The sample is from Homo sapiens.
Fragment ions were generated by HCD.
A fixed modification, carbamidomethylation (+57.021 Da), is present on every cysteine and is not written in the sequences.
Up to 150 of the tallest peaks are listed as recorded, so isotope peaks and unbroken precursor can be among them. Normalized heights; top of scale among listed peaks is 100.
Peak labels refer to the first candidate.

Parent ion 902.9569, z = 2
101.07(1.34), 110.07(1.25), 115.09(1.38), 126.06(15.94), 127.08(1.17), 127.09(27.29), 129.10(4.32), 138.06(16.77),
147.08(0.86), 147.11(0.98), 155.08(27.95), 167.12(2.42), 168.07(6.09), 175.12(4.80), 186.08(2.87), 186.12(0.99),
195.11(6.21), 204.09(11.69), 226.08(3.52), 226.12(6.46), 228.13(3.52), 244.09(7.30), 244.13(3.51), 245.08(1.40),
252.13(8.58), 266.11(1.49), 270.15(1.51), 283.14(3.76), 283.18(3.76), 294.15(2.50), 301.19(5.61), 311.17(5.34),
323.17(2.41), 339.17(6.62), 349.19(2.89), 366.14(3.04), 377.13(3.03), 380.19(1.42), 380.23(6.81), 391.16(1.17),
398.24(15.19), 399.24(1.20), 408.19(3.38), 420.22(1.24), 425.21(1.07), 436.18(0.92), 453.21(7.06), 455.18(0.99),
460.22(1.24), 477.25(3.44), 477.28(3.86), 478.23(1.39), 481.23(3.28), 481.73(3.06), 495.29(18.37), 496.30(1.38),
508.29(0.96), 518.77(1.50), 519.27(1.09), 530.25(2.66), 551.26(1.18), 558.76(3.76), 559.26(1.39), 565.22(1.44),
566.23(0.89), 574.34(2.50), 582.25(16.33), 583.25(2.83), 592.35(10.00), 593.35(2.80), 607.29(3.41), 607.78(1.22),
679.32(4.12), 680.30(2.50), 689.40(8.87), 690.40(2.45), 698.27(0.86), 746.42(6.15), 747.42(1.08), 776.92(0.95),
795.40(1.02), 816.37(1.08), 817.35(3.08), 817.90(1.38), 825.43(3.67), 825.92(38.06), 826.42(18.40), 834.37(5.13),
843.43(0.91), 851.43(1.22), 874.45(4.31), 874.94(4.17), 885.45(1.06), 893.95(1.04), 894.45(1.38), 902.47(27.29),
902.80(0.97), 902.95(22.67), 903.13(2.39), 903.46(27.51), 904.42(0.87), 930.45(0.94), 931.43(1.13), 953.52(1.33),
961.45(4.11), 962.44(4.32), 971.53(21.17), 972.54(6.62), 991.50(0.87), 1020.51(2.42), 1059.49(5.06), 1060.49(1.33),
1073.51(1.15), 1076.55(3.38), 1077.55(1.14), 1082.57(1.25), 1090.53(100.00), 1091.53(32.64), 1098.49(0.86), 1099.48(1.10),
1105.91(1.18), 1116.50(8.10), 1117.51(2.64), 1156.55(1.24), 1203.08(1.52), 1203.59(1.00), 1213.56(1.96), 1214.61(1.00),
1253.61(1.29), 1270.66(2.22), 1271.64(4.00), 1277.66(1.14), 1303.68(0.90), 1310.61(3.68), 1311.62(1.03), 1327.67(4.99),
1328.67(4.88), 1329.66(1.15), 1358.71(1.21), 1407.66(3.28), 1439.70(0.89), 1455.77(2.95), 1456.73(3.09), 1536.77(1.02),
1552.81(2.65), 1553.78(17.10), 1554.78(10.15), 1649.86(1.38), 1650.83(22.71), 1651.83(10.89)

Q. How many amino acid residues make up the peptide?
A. A total of 19 residues.

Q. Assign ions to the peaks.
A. 147.11: y1 +K, 301.19: y3 +PG, 398.24: y4 +P, 495.29: y5 +P, 592.35: y6 +P, 689.40: y7 +P, 746.42: y8 +G, 971.53: y10 +PQ, 1270.66: y13 +GNQ, 1327.67: y14 +G, 1456.73: y15 +Q[Deamidated], 1553.78: y16 +P, 1650.83: y17 +P, 825.92: y17²⁺, 874.45: y18²⁺ +P, 155.08: b2 +GP, 252.13: b3 +P, 349.19: b4 +P, 478.23: b5 +Q[Deamidated], 834.37: b9, 931.43: b10 +P, 1059.49: b11 +Q, 1116.50: b12 +G, 1213.56: b13 +P, 1310.61: b14 +P, 1407.66: b15 +P, 129.10: y1-H2O, 186.12: y2-H2O, 283.18: y3-H2O, 380.23: y4-H2O, 1082.57: y11-NH3, 1439.70: y15-NH3, 460.22: b5-H2O, 816.37: b9-H2O, 817.35: b9-NH3, 1099.48: b12-NH3, 127.09: a2, 893.95: precursor-H2O²⁺, 894.45: precursor-NH3²⁺, 902.95: precursor²⁺, 167.12: internal PP-CO, 195.11: internal PP, 226.12: internal QP, 244.09: internal Q[Deamidated]GG, 283.14: internal PQG, 380.19: internal PQGP, 477.25: internal PQGPP, 101.07: Q immonium, 399.24: y4 iso1, 496.30: y5 iso1, 593.35: y6 iso1, 690.40: y7 iso1, 747.42: y8 iso1, 826.42: y17²⁺ iso1, 874.94: y18²⁺ iso1, 903.46: precursor²⁺ iso1, 972.54: y10 iso1, 1060.49: b11 iso1, 1117.51: b12 iso1, 1311.62: b14 iso1, 1328.67: y14 iso1, 1554.78: y16 iso1, 1651.83: y17 iso1

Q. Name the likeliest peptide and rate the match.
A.
1. GPPPQ[Deamidated]GGNQPQGPPPPPGK: very likely, 95%

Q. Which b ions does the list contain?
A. b2, b3, b4, b5, b9, b10, b11, b12, b13, b14 and b15.

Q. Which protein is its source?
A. Basic salivary proline-rich protein 2 (PRB2, P02812), residues 59 to 77; number of other genes with the same peptide: 1.

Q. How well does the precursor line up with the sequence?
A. A theoretical m/z of 902.9525 puts the error at +4.9 ppm.